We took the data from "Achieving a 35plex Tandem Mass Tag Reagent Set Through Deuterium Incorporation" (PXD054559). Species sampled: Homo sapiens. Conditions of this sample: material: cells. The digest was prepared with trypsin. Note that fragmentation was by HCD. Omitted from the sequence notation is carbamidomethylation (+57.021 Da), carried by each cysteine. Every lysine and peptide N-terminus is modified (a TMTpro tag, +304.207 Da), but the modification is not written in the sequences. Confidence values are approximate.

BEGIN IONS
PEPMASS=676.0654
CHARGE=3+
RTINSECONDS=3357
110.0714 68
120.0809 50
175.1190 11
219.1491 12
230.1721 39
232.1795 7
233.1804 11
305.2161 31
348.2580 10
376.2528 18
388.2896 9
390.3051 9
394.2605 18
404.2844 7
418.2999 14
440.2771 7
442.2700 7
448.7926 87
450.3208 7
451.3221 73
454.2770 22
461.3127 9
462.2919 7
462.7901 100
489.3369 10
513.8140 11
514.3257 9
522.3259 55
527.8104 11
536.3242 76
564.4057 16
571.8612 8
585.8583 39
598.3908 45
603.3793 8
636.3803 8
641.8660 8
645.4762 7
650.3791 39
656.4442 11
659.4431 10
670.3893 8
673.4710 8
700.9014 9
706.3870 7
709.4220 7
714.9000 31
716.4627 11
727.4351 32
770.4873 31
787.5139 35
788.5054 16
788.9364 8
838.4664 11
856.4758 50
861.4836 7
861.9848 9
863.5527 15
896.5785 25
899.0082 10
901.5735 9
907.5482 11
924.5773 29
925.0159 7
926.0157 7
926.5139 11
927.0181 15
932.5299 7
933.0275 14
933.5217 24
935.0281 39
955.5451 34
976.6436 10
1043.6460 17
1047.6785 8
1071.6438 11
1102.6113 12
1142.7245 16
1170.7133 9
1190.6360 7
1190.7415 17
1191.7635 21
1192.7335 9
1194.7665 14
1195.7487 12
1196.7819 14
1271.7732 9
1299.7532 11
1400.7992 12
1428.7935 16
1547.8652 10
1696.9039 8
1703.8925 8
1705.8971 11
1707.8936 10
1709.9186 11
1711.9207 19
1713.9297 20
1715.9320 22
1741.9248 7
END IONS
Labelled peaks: 110.0714 imm H | 120.0809 imm F | 305.2161 whole tag | 394.2605 b4^2 | 451.3221 y1 | 454.2770 b5-NH3^2 | 461.3127 b1 | 462.7901 b5^2 | 527.8104 b6-NH3^2 | 536.3242 b6^2 | 585.8583 b7^2 | 598.3908 y2 | 641.8660 b8-NH3^2 | 645.4762 a3 | 650.3791 b8^2 | 656.4442 b3-NH3 | 670.3893 precursor-NH3^3 | 673.4710 b3 | 706.3870 b9-NH3^2 | 709.4220 y3-H2O | 714.9000 b9^2 | 727.4351 y3 | 770.4873 b4-NH3 | 787.5139 b4 | 838.4664 y4-H2O | 856.4758 y4 | 896.5785 a5 | 907.5482 b5-NH3 | 924.5773 b5 | 955.5451 y5 | 1043.6460 a6 | 1071.6438 b6 | 1102.6113 y6 | 1170.7133 b7 | 1299.7532 b8 | 1400.7992 a9 | 1428.7935 b9 | 1547.8652 y10-H2O
Leading candidate: RLVNHFVEEFK
Reliability: very high
Molecular formula: C82[13C]14H150N20[15N]4O23 | Calculated mass: 2025.1657 Da | Precursor mass error: +4.3 ppm | Protein: Heat shock 70 kDa protein 1A (HSPA1A, P0DMV8) | Protein positions: 236-246 | Observed mass: 2025.174 Da | Peptide ends: one end was not made by the enzyme | Order taken from the database: L2-V3